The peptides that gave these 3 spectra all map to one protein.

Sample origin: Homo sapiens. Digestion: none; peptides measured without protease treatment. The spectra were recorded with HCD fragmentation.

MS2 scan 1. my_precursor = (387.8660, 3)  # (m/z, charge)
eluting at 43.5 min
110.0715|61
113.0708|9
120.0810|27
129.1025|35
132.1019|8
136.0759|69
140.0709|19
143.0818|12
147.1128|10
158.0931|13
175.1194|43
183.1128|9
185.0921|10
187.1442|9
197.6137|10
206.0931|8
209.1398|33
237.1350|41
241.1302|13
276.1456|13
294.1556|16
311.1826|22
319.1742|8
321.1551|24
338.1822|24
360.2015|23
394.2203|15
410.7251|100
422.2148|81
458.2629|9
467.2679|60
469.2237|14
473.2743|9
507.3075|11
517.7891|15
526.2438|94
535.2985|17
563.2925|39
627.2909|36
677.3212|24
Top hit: HVGQLTGMYR
Confidence in the match: near certain
Peak assignments:
m/z 526.2438: y4
m/z 422.2148: b4
m/z 136.0759: immonium Y
m/z 110.0715: immonium H
m/z 175.1194: y1
m/z 237.1350: b2
m/z 627.2909: y5
m/z 209.1398: a2
m/z 321.1551: y2-NH3
m/z 338.1822: y2
m/z 535.2985: b5
m/z 294.1556: b3
m/z 394.2203: a4
m/z 469.2237: y3
m/z 158.0931: y1-NH3
m/z 276.1456: b3-H2O
m/z 507.3075: a5

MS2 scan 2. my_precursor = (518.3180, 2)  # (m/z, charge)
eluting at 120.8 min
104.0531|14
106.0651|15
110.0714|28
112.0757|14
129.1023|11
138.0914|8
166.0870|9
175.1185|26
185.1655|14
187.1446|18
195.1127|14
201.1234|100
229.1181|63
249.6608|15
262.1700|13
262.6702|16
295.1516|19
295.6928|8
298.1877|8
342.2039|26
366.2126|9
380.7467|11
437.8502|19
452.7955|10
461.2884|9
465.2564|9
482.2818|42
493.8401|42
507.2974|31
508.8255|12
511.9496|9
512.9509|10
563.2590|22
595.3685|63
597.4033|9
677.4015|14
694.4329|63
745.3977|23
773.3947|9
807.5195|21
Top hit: DLLVLGLHR
Confidence in the match: near certain
Peak assignments:
m/z 201.1234: a2
m/z 229.1181: b2
m/z 595.3685: y5
m/z 694.4329: y6
m/z 482.2818: y4
m/z 110.0714: immonium H
m/z 175.1185: y1
m/z 342.2039: b3
m/z 807.5195: y7
m/z 295.1516: y2-NH3
m/z 677.4015: y6-NH3
m/z 465.2564: y4-NH3
m/z 298.1877: y5++

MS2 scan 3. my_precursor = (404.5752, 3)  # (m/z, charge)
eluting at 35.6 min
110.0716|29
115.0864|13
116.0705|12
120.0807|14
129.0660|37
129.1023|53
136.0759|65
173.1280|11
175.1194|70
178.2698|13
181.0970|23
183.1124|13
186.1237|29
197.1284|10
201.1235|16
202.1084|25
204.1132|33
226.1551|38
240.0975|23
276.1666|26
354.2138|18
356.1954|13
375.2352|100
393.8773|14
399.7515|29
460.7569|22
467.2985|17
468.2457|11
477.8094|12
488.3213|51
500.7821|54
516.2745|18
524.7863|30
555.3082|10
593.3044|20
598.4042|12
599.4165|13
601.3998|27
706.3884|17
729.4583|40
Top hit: EQPKQIIVTR
Confidence in the match: near certain
Peak assignments:
m/z 375.2352: y3
m/z 175.1194: y1
m/z 488.3213: y4
m/z 729.4583: y6
m/z 601.3998: y5
m/z 276.1666: y2
m/z 240.0975: b2-H2O
m/z 593.3044: b5-H2O
m/z 354.2138: QPK internal
m/z 706.3884: b6-H2O
m/z 467.2985: PKQI internal
m/z 477.8094: y8++

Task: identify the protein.
Pre-mRNA-processing-splicing factor 8 (PRPF8, Q6P2Q9).